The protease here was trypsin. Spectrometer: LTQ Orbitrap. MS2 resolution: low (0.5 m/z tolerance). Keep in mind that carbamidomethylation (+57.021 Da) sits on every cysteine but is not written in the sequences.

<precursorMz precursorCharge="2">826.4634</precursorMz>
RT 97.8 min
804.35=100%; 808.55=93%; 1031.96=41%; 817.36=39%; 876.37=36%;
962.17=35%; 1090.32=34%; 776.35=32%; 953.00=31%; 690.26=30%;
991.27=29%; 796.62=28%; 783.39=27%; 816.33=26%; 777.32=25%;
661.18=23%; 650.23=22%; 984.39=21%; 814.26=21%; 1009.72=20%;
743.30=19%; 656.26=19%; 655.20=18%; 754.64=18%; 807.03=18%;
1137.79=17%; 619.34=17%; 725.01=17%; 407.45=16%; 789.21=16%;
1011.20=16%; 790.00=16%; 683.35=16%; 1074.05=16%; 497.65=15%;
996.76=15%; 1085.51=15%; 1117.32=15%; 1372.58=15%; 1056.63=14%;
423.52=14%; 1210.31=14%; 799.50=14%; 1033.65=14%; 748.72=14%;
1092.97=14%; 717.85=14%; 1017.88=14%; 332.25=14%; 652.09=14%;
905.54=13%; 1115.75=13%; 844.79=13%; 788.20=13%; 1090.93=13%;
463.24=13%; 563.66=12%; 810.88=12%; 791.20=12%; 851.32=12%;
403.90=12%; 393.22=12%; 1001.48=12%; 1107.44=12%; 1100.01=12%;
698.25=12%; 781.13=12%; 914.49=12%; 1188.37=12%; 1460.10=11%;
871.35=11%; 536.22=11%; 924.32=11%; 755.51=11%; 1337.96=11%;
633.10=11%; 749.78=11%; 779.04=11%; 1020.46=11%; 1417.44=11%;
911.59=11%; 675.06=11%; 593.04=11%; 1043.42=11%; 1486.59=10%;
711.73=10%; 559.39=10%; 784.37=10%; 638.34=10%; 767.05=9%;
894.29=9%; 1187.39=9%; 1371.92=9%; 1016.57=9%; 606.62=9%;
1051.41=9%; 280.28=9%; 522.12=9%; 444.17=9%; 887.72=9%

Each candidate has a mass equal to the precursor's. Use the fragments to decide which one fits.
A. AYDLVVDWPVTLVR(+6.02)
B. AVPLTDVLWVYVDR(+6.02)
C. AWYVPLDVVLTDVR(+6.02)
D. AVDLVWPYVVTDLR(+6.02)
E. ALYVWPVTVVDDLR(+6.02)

A (AYDLVVDWPVTLVR(+6.02)). The counts of b and y ions that match are 15 for A, 1 for B, 7 for C, 4 for D and 2 for E.

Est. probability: 0.99
What each peak is: 817.36 precursor-H2O(2+); 876.37 y7; 962.17 b8; 1090.32 y9; 776.35 b7; 690.26 y6; 991.27 y8; 661.18 b6; 1372.58 b12; 393.22 y3; 633.10 a6; 1417.44 y12; 593.04 y5